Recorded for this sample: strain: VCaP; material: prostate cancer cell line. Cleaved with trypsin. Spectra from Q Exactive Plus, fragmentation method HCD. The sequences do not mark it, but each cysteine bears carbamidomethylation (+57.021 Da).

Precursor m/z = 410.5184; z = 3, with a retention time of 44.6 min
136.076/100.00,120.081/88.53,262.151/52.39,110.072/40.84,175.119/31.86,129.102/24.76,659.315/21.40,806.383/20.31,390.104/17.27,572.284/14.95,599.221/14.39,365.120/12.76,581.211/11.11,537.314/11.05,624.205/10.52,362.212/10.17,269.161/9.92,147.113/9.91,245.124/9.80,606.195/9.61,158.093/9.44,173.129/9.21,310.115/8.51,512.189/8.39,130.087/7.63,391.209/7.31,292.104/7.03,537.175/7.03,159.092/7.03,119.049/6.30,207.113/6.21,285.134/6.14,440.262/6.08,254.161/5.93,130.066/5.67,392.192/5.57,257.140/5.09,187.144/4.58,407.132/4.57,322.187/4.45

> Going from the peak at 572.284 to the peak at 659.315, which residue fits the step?
The spacing of 87.031 matches serine (S), whose residue mass is 87.032.

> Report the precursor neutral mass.
Evaluating 3 × (m/z − 1.00728) gives 1228.533 Da.

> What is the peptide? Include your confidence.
{"NGDHFSYFSR": "confident, 99%"}

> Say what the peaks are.
110.072 -> imm. H, 120.081 -> imm. F, 136.076 -> imm. Y, 158.093 -> y1-17, 175.119 -> y1, 245.124 -> y2-17, 257.140 -> internal HF-28, 262.151 -> y2, 285.134 -> internal HF, 310.115 -> internal GDH, 391.209 -> y3-18, 392.192 -> y3-17, 407.132 -> b4-17, 572.284 -> y4, 659.315 -> y5, 806.383 -> y6